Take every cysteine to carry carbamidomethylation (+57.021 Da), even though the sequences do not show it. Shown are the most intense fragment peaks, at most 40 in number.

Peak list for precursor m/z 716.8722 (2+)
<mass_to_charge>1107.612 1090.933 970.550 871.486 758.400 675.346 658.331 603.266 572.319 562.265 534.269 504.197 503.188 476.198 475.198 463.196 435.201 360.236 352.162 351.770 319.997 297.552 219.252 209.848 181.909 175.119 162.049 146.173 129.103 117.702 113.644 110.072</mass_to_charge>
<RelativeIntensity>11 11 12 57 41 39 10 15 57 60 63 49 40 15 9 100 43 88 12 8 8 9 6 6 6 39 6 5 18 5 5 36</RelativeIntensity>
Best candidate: [-17.0265]-QVDHVIWPDGKR
P(correct): 0.99
Other candidates: -
Modifications: cyclisation to pyroglutamate on the N-terminus
Calculated monoisotopic mass: 1431.7259 Da
Precursor error: +2.8 ppm
Residues the ladder does not order: Q1-D3, P8-D9, G10-K11
What each peak is: 110.072 -> imm. H, 175.119 -> y1, 352.162 -> internal-VDH, 360.236 -> y3, 435.201 -> a4, 463.196 -> b4, 534.269 -> a5, 562.265 -> b5, 572.319 -> y5, 675.346 -> b6, 758.400 -> y6, 871.486 -> y7, 970.550 -> y8, 1107.612 -> y9

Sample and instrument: The origin of the sample is Homo sapiens. The fragmentation method was HCD.